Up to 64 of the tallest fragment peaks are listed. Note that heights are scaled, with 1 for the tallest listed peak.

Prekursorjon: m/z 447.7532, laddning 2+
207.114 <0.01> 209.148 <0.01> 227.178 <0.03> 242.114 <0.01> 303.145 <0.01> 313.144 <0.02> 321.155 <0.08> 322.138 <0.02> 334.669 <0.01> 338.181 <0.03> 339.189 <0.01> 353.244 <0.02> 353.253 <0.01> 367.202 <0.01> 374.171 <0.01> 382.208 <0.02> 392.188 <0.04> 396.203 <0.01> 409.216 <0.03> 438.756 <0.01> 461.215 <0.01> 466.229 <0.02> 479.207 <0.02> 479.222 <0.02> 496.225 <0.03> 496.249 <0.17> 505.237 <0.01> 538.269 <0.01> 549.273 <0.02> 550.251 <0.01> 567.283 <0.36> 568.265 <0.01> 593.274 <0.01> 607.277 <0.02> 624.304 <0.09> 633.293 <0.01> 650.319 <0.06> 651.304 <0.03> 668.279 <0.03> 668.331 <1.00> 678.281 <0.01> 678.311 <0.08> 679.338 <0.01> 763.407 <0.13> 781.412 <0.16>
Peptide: LLTASAYR
Estimated confidence: near certain, 99%
Mods: none
Chemical formula: C40H67N11O12
Calculated mass: 893.4971 Da
Precursor mass error: -5.8 ppm
Explained intensity: 81%
Protein match: ARF GTPase-activating protein GIT2 (Git2, Q66H91)
Observed mass: 893.492 Da
Order not fixed by the main ion series: Y7-R8
Matched peaks: {"y6+": 668.331, "y5+": 567.283, "y4+": 496.249, "y7+": 781.412, "y7-H2O+": 763.407, "y2-NH3+": 321.155, "y6-H2O+": 650.319, "y3-NH3+": 392.188, "y2+": 338.181, "y3+": 409.216, "b2+": 227.178, "y6-NH3+": 651.304, "y4-NH3+": 479.222, "internal SAY": 322.138, "y7-H2O++": 382.208, "y5-H2O+": 549.273, "y5-NH3+": 550.251, "y6++": 334.669}

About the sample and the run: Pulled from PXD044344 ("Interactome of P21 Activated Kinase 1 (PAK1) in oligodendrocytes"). Sampled organism(s): Rattus norvegicus. The sample: material: primary oligodendrocyte culture cells; treatment: anti-PAK1 immunoprecipitation; time: 4 days in vitro; extract: PAK1 immunoprecipitate, in-gel trypsin digest. Digestion enzyme: trypsin. Measured on timsTOF Pro.